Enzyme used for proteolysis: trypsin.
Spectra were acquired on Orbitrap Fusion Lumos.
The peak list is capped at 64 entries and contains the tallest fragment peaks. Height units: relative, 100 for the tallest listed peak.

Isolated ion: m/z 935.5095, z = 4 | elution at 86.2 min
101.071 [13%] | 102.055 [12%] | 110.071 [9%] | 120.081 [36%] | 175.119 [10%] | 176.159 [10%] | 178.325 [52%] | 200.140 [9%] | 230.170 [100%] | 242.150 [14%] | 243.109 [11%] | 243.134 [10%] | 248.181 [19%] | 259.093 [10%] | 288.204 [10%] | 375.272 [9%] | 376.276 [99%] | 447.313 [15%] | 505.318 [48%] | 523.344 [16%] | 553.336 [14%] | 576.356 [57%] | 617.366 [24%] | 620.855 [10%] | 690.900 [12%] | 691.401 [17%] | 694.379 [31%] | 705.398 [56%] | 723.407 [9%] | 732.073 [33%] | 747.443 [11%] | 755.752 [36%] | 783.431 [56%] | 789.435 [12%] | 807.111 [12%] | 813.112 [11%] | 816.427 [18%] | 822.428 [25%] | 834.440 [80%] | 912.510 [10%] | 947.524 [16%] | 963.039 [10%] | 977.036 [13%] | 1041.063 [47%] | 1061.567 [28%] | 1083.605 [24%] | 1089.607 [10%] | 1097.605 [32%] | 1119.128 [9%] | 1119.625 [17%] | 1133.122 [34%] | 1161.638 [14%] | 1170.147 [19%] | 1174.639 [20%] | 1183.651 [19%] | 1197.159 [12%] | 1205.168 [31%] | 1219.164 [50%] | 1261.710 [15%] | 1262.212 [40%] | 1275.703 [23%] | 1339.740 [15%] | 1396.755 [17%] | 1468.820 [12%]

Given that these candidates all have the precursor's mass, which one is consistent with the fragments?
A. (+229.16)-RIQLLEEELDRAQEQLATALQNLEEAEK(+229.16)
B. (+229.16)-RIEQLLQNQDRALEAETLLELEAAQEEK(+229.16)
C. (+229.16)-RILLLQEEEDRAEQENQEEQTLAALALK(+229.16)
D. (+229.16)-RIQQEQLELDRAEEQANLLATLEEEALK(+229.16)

The answer is A. In terms of matched b and y ions, the counts are 24 for A, 3 for B, 3 for C and 4 for D.

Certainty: secure
Explained peaks:
| m/z | ion |
|---|---|
| 101.071 | imm(Q) |
| 102.055 | imm(E) |
| 230.170 | intact tag |
| 242.150 | int IQ |
| 243.109 | int QN |
| 243.134 | int LE |
| 259.093 | int EE |
| 376.276 | y1 |
| 505.318 | y2 |
| 576.356 | y3 |
| 620.855 | b8^2+ |
| 694.379 | b15^3+ |
| 705.398 | y4 |
| 732.073 | b16^3+ |
| 755.752 | b17^3+ |
| 789.435 | b18^3+ |
| 813.112 | b19^3+ |
| 816.427 | y5-H2O |
| 834.440 | y5 |
| 912.510 | b13^2+ |
| 947.524 | y6 |
| 977.036 | b14^2+ |
| 1041.063 | b15^2+ |
| 1061.567 | y7 |
| 1097.605 | b16^2+ |
| 1133.122 | b17^2+ |
| 1174.639 | b18-H2O^2+ |
| 1183.651 | b18^2+ |
| 1219.164 | b19^2+ |
| 1275.703 | b20^2+ |
| 1339.740 | b21^2+ |
| 1396.755 | b22^2+ |
| 1468.820 | b10 |